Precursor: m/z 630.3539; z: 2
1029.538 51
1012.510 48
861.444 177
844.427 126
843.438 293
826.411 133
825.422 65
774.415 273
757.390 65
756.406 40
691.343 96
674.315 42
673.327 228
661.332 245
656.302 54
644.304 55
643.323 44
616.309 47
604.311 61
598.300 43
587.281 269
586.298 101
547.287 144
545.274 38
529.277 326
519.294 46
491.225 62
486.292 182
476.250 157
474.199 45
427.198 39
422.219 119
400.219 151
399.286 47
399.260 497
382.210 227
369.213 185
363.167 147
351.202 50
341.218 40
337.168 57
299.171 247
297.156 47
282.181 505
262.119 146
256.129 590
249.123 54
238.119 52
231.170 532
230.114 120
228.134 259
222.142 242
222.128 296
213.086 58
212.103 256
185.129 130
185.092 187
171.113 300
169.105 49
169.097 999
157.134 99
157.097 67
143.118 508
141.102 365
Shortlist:
1) AVQTFNLSPALV, 0.99
Modifications: none; Formula: C58H94N14O17; Calculated mass: 1258.6921 Da; Error: +0.9 ppm; Share of listed intensity explained: 80%; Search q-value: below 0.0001; From protein: Photosynthetic NDH subunit of subcomplex B 1, chloroplastic (KK1_000062, A0A151SGN4); Position in protein: 455-466; Observed mass: 1258.693 Da
Ion assignments: 141.102: PA-CO internal; 143.118: a_2; 157.097: SP-CO internal; 157.134: AL-CO internal; 169.097: PA internal; 171.113: b_2; 185.092: SP internal; 185.129: AL internal; 212.103: QT-H2O internal; 228.134: VQ internal; 230.114: QT internal; 231.170: y_2; 238.119: SPA-H2O internal; 249.123: TF internal; 256.129: SPA internal; 262.119: FN internal; 282.181: PAL internal; 299.171: b_3; 363.167: TFN internal; 369.213: LSPA internal; 382.210: b_4-H2O; 399.260: y_4; 400.219: b_4; 476.250: VQTF internal; 486.292: y_5; 491.225: QTFN internal; 519.294: a_5; 529.277: b_5-H2O; 547.287: b_5; 643.323: b_6-H2O; 644.304: b_6-NH3; 661.332: b_6; 756.406: b_7-H2O; 757.390: b_7-NH3; 774.415: b_7; 843.438: b_8-H2O; 844.427: b_8-NH3; 861.444: b_8; 1012.510: b_10-NH3; 1029.538: b_10

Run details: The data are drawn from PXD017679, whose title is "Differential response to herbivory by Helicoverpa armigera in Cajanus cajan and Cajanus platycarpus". The sample analysed here came from Cajanus cajan. Conditions of this sample: material: leaf. The protein sample was treated with trypsin for digestion. Acquisition instrument: Q Exactive HF.